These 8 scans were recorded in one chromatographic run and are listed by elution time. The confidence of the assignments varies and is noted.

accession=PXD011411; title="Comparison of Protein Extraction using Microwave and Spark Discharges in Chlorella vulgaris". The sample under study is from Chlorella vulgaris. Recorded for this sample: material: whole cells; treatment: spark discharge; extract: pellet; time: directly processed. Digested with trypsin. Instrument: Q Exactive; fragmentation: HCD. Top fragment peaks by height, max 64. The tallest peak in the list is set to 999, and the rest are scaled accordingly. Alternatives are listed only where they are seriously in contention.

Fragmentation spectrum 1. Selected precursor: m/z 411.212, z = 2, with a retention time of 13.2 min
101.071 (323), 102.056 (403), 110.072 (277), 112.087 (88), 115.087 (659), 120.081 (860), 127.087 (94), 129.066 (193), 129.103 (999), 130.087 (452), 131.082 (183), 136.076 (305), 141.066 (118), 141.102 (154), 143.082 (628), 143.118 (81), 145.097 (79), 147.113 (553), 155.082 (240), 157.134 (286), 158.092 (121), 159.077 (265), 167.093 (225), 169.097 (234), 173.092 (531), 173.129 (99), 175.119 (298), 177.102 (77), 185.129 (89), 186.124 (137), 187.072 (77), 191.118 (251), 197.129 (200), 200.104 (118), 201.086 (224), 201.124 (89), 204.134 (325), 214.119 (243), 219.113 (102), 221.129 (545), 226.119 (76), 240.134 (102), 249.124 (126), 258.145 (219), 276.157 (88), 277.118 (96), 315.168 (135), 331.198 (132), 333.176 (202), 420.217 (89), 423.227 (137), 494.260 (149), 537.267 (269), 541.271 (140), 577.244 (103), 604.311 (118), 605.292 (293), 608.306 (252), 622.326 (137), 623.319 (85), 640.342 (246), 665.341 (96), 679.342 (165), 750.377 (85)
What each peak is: 147.11 [y1 +K] | 333.18 [y2 +E[+57.0215]] | 537.27 [y4 +GF] | 608.31 [y5 +A] | 679.34 [y6 +A] | 750.38 [y7 +A] | 143.08 [b2 +AA] | 214.12 [b3 +A] | 129.10 [y1-H2O] | 130.09 [y1-NH3] | 315.17 [y2-H2O] | 115.09 [a2] | 186.12 [a3] | 200.10 [AAG internal] | 120.08 [imm(F)]
ID: AAAAGFE[+57.0215]K
Confidence: 0.65
Also possible: -

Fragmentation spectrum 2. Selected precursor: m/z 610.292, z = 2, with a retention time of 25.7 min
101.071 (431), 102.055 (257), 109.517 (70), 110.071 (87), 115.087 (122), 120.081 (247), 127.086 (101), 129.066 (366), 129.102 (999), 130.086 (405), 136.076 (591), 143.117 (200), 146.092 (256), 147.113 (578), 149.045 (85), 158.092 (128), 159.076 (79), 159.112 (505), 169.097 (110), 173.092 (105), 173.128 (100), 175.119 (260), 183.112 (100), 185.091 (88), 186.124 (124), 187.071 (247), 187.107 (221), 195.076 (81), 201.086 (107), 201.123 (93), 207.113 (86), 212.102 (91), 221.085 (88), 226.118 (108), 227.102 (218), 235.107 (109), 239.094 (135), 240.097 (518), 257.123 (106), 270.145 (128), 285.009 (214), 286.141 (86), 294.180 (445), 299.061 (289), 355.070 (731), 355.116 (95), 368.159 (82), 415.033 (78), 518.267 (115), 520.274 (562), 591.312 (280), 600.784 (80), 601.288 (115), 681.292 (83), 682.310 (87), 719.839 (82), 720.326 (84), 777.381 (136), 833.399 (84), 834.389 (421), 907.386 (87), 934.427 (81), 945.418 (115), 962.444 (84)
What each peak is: 147.11 [y1 +K] | 294.18 [y2 +F] | 520.27 [y4 +PE] | 591.31 [y5 +A] | 777.38 [y7 +GE] | 834.39 [y8 +G] | 962.44 [y9 +Q] | 257.12 [b2 +QQ] | 129.10 [y1-H2O] | 130.09 [y1-NH3] | 945.42 [y9-NH3] | 240.10 [b2-NH3] | 368.16 [b3-NH3] | 681.29 [b7-H2O] | 907.39 [b9-H2O] | 101.07 [a1] | 600.78 [prec-H2O^2] | 102.06 [imm(E)] | 120.08 [imm(F)] | 601.29 [prec-H2O^2 iso1]
ID: QQQGGEAPEFK as its M+1 isotope
Confidence: 0.99
Also possible: -
PTMs: none
Formula: C52H79N15O19
Theoretical neutral mass: 1217.5677 Da
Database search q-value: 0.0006
Organism: Chlorella vulgaris

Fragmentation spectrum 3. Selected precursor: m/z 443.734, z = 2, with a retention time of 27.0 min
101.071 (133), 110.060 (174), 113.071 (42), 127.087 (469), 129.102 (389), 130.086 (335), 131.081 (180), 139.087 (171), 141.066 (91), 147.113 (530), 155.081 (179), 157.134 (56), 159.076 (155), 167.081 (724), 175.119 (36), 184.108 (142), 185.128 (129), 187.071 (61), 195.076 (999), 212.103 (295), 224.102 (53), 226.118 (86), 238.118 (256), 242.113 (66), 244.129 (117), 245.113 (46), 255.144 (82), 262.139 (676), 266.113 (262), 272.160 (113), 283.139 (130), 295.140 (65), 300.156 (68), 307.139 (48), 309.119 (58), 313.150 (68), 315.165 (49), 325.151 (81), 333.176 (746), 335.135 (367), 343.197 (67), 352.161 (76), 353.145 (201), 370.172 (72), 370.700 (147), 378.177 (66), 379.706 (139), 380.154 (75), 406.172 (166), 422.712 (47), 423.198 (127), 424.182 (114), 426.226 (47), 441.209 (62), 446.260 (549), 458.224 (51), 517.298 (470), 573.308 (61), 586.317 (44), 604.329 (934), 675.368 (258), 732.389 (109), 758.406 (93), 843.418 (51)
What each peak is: 147.11 [y1 +K] | 262.14 [y2 +D] | 333.18 [y3 +A] | 446.26 [y4 +L] | 517.30 [y5 +A] | 604.33 [y6 +S] | 675.37 [y7 +A] | 732.39 [y8 +G] | 155.08 [b1 +[+26.0157]-Q] | 212.10 [b2 +G] | 283.14 [b3 +A] | 370.17 [b4 +S] | 441.21 [b5 +A] | 129.10 [y1-H2O] | 130.09 [y1-NH3] | 244.13 [y2-H2O] | 245.11 [y2-NH3] | 315.17 [y3-H2O] | 586.32 [y6-H2O] | 195.08 [b2-NH3] | 266.11 [b3-NH3] | 352.16 [b4-H2O] | 353.15 [b4-NH3] | 423.20 [b5-H2O] | 424.18 [b5-NH3] | 127.09 [a1] | 184.11 [a2] | 255.14 [a3] | 131.08 [AS-CO internal] | 141.07 [AS-H2O internal] | 157.13 [AL-CO internal] | 159.08 [AS internal] | 185.13 [AL internal] | 187.07 [AD internal] | 272.16 [SAL internal] | 300.16 [LAD internal] | 343.20 [ASAL internal] | 101.07 [imm(Q)]
ID: [+26.0157]-QGASALADK
Confidence: 0.90
Also possible: -
PTMs: an acetaldehyde adduct on the N-terminus
Theoretical neutral mass: 885.4556 Da
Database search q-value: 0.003
Organism: Chlorella vulgaris

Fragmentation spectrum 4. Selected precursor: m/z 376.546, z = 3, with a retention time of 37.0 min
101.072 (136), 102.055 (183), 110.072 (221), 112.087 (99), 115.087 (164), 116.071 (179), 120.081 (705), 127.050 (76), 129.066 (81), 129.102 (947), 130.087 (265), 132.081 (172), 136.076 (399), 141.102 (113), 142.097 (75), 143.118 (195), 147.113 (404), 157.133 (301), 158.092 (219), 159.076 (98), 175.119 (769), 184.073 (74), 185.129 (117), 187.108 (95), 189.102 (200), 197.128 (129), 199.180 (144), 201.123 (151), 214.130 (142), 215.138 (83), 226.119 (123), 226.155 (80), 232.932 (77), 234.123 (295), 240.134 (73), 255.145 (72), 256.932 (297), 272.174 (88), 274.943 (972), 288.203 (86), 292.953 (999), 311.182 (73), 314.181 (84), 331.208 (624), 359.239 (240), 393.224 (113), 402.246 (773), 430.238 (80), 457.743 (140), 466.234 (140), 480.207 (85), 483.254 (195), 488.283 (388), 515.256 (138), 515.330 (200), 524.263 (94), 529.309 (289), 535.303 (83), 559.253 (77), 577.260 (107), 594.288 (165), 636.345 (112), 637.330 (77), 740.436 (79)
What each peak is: 175.12 [y1 +R] | 331.21 [y3 +GV] | 402.25 [y4 +A] | 515.33 [y5 +L] | 740.44 [y7 +PQ] | 158.09 [y1-NH3] | 314.18 [y3-NH3] | 466.23 [b4-H2O] | 594.29 [b5-H2O] | 102.06 [a1] | 483.25 [EKPQ internal] | 101.07 [imm(Q)] | 112.09 [imm(R-NH3)]
ID: EEKPQLAGVR as its M+1 isotope
Confidence: 0.99
Also possible: -
PTMs: none
Formula: C48H83N15O16
Theoretical neutral mass: 1125.6142 Da
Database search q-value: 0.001
Organism: Chlorella vulgaris

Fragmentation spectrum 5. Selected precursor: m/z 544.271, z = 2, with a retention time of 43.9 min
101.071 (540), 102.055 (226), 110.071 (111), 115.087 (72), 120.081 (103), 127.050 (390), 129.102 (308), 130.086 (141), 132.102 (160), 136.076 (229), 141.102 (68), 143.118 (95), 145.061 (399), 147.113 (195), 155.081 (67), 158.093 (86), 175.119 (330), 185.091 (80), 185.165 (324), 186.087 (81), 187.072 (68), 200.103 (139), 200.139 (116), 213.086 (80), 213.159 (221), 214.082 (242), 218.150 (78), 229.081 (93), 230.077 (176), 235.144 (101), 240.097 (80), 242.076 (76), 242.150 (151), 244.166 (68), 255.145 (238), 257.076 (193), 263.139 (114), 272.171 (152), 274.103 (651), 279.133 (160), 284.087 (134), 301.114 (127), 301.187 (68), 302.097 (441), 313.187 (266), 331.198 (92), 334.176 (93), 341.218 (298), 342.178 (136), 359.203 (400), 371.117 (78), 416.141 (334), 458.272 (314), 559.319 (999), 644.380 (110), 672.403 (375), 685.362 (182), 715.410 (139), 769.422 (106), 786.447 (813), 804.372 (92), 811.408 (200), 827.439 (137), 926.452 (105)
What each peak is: 175.12 [y1 +R] | 272.17 [y2 +P] | 359.20 [y3 +S] | 458.27 [y4 +V] | 559.32 [y5 +T] | 672.40 [y6 +I] | 786.45 [y7 +N] | 302.10 [b2 +[+57.0215]-DE] | 416.14 [b3 +N] | 158.09 [y1-NH3] | 255.15 [y2-NH3] | 342.18 [y3-NH3] | 769.42 [y7-NH3] | 284.09 [b2-H2O] | 145.06 [a1] | 274.10 [a2] | 185.09 [SP internal] | 102.06 [imm(E)]
ID: [+57.0215]-DENITVSPR
Confidence: 0.60
Also possible: DE[+57.0215]NITVSPR (prob. 0.10); D[+57.0215]ENITVSPR (prob. 0.05)
The site of the modification is ambiguous.

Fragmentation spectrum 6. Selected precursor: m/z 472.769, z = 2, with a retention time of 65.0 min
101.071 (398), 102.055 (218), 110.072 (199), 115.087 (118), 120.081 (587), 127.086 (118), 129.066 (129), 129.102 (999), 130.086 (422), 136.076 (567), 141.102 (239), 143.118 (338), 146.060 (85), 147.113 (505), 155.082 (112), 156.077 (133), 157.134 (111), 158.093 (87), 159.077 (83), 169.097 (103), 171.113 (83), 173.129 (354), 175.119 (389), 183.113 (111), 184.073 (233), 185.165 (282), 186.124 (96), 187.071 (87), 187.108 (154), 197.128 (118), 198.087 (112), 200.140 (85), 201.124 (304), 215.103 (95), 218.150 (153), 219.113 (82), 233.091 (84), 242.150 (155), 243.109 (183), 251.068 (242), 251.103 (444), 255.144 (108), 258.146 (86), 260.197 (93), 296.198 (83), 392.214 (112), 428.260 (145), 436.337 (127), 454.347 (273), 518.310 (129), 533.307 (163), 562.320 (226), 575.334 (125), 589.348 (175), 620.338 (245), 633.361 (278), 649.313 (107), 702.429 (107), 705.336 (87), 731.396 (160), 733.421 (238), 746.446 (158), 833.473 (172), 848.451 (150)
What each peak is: 175.12 [y1 +R] | 518.31 [y4 +VFP] | 589.35 [y5 +A] | 702.43 [y6 +L] | 129.07 [b1 +[+57.0215]-A] | 243.11 [b2 +N] | 158.09 [y1-NH3] | 255.14 [y2-NH3] | 101.07 [a1] | 120.08 [imm(F)]
ID: [+57.0215]-ANLAVFPR
Confidence: 0.75
Also possible: -

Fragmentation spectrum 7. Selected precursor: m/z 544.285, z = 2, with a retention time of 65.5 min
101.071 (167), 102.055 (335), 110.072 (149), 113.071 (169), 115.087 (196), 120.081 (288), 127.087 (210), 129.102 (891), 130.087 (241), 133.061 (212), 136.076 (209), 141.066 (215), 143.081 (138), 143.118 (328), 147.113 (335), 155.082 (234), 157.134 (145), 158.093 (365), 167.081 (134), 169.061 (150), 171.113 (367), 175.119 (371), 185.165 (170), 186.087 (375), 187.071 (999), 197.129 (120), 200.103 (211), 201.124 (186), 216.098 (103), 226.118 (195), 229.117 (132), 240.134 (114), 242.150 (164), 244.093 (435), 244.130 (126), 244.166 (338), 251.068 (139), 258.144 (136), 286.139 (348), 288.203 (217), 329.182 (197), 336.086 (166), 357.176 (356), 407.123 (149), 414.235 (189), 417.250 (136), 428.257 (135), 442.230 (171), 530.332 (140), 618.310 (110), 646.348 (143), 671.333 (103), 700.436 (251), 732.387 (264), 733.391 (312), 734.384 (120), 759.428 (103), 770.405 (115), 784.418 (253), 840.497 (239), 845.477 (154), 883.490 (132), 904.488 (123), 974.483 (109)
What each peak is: 618.31 [y6] | 974.48 [y10] | 171.11 [b2 +IG] | 286.14 [b3 +D] | 357.18 [b4 +A] | 784.42 [b8] | 883.49 [b9 +V] | 187.07 [y2-H2O] | 143.12 [a2] | 258.14 [a3] | 329.18 [a4] | 244.09 [GDA internal] | 414.24 [KDAV internal] | 102.06 [imm(E)]
ID: IGDAIKDAVEG
Confidence: 0.99
Also possible: -
PTMs: none
Formula: C46H78N12O18
Theoretical neutral mass: 1086.5557 Da
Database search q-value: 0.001
Organism: Chlorella vulgaris

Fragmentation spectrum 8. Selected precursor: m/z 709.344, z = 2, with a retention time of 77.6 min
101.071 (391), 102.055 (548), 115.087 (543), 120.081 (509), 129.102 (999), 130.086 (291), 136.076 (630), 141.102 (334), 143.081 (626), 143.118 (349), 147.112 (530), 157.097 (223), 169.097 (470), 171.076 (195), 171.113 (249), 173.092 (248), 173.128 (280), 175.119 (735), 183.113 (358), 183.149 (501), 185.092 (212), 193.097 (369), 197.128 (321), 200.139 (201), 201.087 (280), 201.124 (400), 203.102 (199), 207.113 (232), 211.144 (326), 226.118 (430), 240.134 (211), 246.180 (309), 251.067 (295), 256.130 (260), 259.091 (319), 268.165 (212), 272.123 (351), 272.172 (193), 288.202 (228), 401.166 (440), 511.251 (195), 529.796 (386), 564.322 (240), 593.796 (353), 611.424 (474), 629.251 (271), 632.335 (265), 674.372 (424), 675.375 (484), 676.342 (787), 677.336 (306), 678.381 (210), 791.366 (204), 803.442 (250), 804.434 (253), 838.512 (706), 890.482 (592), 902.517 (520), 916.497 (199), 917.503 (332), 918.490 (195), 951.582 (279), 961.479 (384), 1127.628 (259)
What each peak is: 175.12 [y1 +R] | 676.34 [y6] | 791.37 [y7 +D] | 961.48 [y9 +GL] | 593.80 [y11^2 +PQ] | 203.10 [a2] | 101.07 [imm(Q)] | 102.06 [imm(E)] | 120.08 [imm(F)]
ID: TEPQGLDPDAFAR as its M+1 isotope
Confidence: 0.85
Also possible: -
PTMs: none
Formula: C61H93N17O22
Theoretical neutral mass: 1415.6681 Da
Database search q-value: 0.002
Organism: Chlorella vulgaris